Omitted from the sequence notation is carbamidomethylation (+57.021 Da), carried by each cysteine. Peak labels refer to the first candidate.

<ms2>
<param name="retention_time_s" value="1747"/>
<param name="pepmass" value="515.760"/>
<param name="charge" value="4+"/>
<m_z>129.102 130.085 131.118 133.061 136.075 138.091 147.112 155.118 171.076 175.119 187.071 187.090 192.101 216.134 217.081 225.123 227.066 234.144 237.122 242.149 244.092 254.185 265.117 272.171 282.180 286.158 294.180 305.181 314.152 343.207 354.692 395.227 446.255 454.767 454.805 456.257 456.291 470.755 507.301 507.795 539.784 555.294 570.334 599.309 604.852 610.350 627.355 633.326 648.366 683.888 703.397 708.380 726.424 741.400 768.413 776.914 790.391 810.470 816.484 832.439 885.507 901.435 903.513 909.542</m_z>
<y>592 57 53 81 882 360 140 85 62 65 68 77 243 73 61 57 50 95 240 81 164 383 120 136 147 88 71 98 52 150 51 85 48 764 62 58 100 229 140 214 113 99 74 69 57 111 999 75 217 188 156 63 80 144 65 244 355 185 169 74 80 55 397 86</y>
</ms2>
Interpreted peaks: 147.112 (y1 +K), 294.180 (y2 +F), 395.227 (y3 +T), 610.350 (y5 +SK), 810.470 (y7 +TV), 909.542 (y8 +V), 604.852 (y11^2+ +GNK), 648.366 (y12^2+ +S), 683.888 (y13^2+ +A), 456.257 (y13^3+), 741.400 (y14^2+ +D), 776.914 (y15^2+ +A), 599.309 (y17^3+ +DQ), 265.117 (b2 +YT), 129.102 (y1-18), 130.085 (y1-17), 832.439 (y16-17^2+), 237.122 (a2), 136.075 (Y immonium)
Peptide: YTDQADASGNKVTVSKTFK
Match probability: 0.99
Alternative assignments: nothing close
Modified residues: none
Theoretical neutral mass: 2059.0222 Da
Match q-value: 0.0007
From protein: Uncharacterized protein (NVIE_016740, A0A060HS03)
Species: Nitrososphaera viennensis
Observed mass: 2059.011 Da
Order not fixed by the main ion series: Y1-T2, D3-Q4, G9-K11, T13-V14, S15-K16

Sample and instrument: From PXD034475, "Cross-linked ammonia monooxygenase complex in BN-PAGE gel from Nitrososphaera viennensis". Sample: Nitrososphaera viennensis EN76. Experimental condition: strain: EN76; material: membrane protein complex (ammonia monooxygenase band); treatment: DSSO cross-linking; medium: freshwater medium with ammonium chloride and pyruvate, continuous culture; extract: DDM membrane extract, BN-PAGE band 7. Digest: trypsin. MS instrument: Q Exactive HF | fragmentation: HCD.